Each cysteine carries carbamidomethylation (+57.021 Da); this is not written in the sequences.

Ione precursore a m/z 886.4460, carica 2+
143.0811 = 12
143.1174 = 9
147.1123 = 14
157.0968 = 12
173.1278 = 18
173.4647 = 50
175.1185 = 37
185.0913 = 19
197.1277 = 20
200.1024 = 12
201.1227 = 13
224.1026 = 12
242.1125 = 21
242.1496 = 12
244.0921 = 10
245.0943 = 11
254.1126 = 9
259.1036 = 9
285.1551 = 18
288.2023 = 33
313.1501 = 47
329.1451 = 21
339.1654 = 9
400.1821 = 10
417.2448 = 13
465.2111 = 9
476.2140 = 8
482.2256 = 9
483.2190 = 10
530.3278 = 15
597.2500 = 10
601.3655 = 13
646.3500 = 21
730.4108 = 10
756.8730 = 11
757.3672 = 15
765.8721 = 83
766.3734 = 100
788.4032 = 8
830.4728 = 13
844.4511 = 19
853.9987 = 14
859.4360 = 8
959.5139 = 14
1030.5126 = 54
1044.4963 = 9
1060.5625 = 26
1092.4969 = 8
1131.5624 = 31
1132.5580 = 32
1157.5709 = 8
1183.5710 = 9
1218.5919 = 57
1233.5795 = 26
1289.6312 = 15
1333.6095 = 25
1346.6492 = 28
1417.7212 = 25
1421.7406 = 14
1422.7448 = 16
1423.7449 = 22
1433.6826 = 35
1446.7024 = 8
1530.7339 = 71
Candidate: AAVPSGASTGENEAIELR (0.50) or AAVPSGASTGENEALELR (0.50)
Annotation, assuming the first: 766.3734: y15(2+)+i, 765.8721: y15(2+), 1530.7339: y15, 1218.5919: y11, 1030.5126: y9, 313.1501: internal PSGA, 175.1185: y1, 1433.6826: y14, 288.2023: y2, 1132.5580: y10+i, 1131.5624: y10, 1346.6492: y13, 242.1125: internal PSG, 197.1277: internal VP, 844.4511: y7, 185.0913: internal PS, 1289.6312: y12, 530.3278: y4, 601.3655: y5, 417.2448: y3, 157.0968: internal PS-CO, 242.1496: b3, 143.0811: b2, 224.1026: internal PSG-H2O, 756.8730: y15-H2O(2+), 400.1821: internal PSGAS, 730.4108: y6, 244.0921: internal EN

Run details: Cleavage enzyme: trypsin. Measured on Orbitrap Fusion (HCD).